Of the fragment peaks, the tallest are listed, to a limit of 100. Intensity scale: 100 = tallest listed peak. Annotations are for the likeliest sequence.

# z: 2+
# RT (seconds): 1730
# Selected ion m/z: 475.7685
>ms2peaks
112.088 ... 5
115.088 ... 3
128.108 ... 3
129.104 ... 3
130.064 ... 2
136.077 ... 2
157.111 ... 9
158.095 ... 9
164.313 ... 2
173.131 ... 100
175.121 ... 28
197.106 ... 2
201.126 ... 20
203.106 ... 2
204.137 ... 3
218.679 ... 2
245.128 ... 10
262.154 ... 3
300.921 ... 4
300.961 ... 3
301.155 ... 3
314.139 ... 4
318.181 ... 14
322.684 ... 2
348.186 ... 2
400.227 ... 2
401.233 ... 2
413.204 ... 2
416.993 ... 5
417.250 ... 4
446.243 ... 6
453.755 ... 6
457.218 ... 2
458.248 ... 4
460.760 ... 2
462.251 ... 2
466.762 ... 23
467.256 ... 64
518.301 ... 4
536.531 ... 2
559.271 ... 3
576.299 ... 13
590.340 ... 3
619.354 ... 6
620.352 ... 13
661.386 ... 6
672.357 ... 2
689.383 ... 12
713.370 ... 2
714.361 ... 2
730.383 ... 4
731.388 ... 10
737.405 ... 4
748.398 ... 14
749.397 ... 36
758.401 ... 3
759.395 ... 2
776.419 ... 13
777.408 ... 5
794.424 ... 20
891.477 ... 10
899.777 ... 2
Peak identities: 175.121 y1 +R, 262.154 y2 +S, 590.340 y5 +TNI, 737.405 y6 +F, 794.424 y7 +G, 462.251 b4, 576.299 b5 +N, 689.383 b6 +I, 776.419 b7 +S, 157.111 y1-18, 158.095 y1-17, 245.128 y2-17, 777.408 y7-17, 197.106 b2-17, 559.271 b5-17, 672.357 b6-17, 758.401 b7-18, 759.395 b7-17, 661.386 a6, 466.762 parent-18^2, 467.256 parent-17^2, 112.088 R-17 immonium
Candidate: RGFTNISR
How sure: almost certain
Modifications: none | Elemental formula: C40H67N15O12 | Calculated monoisotopic mass: 949.5094 Da | Precursor error: +13.8 ppm | Explained intensity: 43% | Protein match: Large ribosomal subunit protein uL15 (rplO, A0AB35G061) | Protein positions: 62-69 | Species: Leuconostoc gelidum | Observed mass: 949.522 Da | Order not fixed by the main ion series: none

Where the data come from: Sample details: material: bacterial cells; medium: meat simulation medium; time: exponential growth phase. The peptides result from digestion with trypsin. Data were collected with HCD fragmentation on Q Exactive HF-X.